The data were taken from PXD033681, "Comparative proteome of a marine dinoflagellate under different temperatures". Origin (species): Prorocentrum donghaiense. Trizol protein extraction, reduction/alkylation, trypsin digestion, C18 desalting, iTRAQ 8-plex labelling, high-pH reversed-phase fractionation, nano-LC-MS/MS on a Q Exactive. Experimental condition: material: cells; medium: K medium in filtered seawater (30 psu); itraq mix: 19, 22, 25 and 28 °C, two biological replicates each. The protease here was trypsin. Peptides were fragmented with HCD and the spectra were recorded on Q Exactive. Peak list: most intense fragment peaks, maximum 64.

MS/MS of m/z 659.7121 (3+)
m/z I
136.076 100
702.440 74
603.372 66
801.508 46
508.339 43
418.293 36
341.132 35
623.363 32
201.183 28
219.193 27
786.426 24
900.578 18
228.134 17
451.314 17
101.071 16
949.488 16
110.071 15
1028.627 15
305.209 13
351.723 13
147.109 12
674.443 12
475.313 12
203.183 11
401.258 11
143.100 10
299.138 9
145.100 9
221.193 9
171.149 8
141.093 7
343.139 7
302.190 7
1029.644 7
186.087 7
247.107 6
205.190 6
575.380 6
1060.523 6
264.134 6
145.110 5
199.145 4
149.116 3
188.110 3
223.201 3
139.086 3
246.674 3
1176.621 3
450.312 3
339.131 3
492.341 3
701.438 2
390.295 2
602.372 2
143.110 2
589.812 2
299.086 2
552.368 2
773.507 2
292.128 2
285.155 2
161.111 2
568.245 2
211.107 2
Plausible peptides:
#1 [+304.2054]-IGQVVVQYYDGK[+304.2054] (confidence 99%)
Molecular formula: C77[13C]14H145N21[15N]2O25
Calculated monoisotopic mass: 1976.1192 Da
Precursor mass error: -2.4 ppm
From protein: Uncharacterized protein (PCOR1329_LOCUS44059, A0ABN9U0D3)
Order not fixed by the main ion series: none
Ion assignments: imm Q 101.071; imm Y 136.076; int(VV-CO) 171.149; int(GQ) 186.087; int(VV) 199.145; int(QV) 228.134; int(QY-CO) 264.134; int(GQV) 285.155; int(QY) 292.128; cleaved tag 305.209; a1 390.295; b1 418.293; y1 451.314; b2 475.313; y2 508.339; a3 575.380; b3 603.372; y3 623.363; a4 674.443; b4 702.440; y4 786.426; b5 801.508; b6 900.578; y5 949.488; b7 1028.627; y6-NH3 1060.523; y7 1176.621